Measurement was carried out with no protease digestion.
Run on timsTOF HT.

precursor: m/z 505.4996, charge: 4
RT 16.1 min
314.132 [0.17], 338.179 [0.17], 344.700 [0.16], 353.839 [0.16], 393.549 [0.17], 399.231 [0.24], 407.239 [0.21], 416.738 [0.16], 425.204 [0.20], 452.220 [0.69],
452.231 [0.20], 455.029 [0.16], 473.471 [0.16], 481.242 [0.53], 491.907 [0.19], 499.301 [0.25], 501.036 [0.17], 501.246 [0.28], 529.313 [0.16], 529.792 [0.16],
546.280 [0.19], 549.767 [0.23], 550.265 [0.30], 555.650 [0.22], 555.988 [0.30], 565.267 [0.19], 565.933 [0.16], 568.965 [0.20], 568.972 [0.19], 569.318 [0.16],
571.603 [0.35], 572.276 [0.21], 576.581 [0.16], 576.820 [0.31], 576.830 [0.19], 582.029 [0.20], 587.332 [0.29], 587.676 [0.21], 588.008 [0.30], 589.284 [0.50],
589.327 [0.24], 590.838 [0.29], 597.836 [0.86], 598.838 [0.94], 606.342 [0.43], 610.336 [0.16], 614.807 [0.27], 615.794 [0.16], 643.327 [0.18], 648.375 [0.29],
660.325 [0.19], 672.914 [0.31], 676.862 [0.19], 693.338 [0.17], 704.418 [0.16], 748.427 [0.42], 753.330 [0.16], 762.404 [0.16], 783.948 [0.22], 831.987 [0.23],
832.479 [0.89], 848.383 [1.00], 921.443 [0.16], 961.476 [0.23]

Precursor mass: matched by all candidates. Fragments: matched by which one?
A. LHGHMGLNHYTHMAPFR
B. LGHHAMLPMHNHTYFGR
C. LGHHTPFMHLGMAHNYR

Answer: C
The counts of b and y ions that match are 1 for A, 1 for B and 13 for C.

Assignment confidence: 99%
Annotated peaks: 338.18 = y2; 452.22 = y3; 589.28 = y4; 660.33 = y5; 848.38 = y7; 961.48 = y8; 481.24 = y8^2; 549.77 = y9^2; 491.91 = y12^3; 546.28 = b5; 643.33 = b6; 921.44 = b8; 614.81 = b11^2; 501.25 = parent-NH3^4; 550.27 = y9^2 13C